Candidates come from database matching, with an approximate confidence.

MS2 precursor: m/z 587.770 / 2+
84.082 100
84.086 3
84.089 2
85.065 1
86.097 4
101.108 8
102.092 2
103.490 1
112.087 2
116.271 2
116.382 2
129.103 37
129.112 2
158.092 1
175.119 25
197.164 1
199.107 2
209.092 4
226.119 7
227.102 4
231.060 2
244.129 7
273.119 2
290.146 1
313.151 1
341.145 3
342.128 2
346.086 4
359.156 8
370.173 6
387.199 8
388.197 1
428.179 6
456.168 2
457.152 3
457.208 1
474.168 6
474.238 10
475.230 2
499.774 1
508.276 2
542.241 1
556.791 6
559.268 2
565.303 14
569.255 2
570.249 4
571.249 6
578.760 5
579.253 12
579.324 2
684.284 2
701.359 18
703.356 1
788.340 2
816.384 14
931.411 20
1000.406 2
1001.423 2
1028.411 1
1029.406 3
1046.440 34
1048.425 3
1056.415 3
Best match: KDDDLNSPDR (very strong, 99%)
Calculated mass: 1173.5262 Da
Explained intensity: 71%
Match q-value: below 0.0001
Observed mass: 1173.525 Da
Residues whose order the peaks leave open: L5-S7
Interpreted peaks:
  84.082 immonium K-17
  86.097 immonium L/I
  101.108 a1
  112.087 immonium R-17
  129.112 immonium R
  158.092 y1-17
  175.119 y1
  226.119 b2-18
  227.102 b2-17
  231.060 DD internal
  244.129 b2
  273.119 y2-17
  290.146 y2
  341.145 b3-18
  342.128 b3-17
  346.086 DDD internal
  359.156 b3
  370.173 y3-17
  387.199 y3
  456.168 b4-18
  457.152 b4-17
  457.208 y4-17
  569.255 b5-18
  571.249 y5-17
  578.760 precursor-18^2
  579.253 precursor-17^2
  684.284 b6-17
  701.359 y6
  788.340 b7
  816.384 y7
  931.411 y8
  1029.406 y9-17
  1046.440 y9

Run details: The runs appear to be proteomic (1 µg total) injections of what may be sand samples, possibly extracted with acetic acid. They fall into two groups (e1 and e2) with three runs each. The digest was prepared with trypsin. Fragmentation | HCD.